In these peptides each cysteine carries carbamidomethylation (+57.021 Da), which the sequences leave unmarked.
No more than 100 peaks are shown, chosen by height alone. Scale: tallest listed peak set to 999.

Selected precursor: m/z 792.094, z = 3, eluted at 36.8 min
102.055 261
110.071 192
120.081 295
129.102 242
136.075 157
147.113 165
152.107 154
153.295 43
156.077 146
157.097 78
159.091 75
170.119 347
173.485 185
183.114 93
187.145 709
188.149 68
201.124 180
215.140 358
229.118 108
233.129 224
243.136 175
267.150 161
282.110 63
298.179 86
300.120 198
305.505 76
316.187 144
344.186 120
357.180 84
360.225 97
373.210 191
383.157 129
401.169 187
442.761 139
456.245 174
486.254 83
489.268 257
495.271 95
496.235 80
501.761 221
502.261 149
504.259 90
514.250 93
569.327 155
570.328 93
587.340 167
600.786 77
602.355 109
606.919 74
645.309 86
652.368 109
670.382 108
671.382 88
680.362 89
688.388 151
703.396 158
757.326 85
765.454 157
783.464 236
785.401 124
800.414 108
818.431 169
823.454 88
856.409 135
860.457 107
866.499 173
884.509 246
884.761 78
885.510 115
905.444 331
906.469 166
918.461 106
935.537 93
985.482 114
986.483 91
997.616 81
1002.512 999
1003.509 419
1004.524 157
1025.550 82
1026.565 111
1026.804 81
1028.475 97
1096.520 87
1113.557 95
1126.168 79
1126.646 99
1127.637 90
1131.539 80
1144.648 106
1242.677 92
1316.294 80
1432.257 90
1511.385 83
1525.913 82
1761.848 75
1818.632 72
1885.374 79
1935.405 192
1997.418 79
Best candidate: TLTGK[+86.0368]TITLEVEPSDTIENVK (good)
Formula: C103H176N24O39
Share of listed intensity explained: 55%
Backbone bonds with an ion: 14 of 20
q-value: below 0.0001
Measured neutral mass: 2373.260 Da
Order not fixed by the main ion series: T1-L2, I7-E10, P13-S14, N19-V20
Peak annotations: 102.055: immonium E; 129.102: y1-H2O; 147.113: y1; 187.145: a2; 188.149: a2+i; 201.124: int. EV-CO; 215.140: b2; 229.118: int. EV; 243.136: int. LE; 282.110: int. PSD-H2O; 298.179: b3-H2O; 300.120: int. PSD; 316.187: b3; 357.180: int. IEN; 360.225: y3; 373.210: b4; 401.169: int. PSDT; 442.761: b8-H2O^2; 456.245: int. IENV; 489.268: y4; 501.761: y9^2; 502.261: y9^2+i; 514.250: int. PSDTI; 569.327: b5-H2O; 570.328: b5-H2O+i; 587.340: b5; 602.355: y5; 670.382: b6-H2O; 671.382: b6-H2O+i; 688.388: b6; 703.396: y6; 783.464: b7-H2O; 800.414: y7-H2O; 818.431: y7; 884.509: b8-H2O; 885.510: b8-H2O+i; 985.482: y9-NH3; 986.483: y9-NH3+i; 1002.512: y9; 1003.509: y9+i; 1113.557: y10-H2O; 1126.646: b10-H2O; 1131.539: y10; 1144.648: b10

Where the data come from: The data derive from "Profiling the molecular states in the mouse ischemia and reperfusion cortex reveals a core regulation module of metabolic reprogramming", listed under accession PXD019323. The biological material was derived from Mus musculus. Digestion: trypsin. MS2 spectra: HCD, acquired on Q Exactive Plus.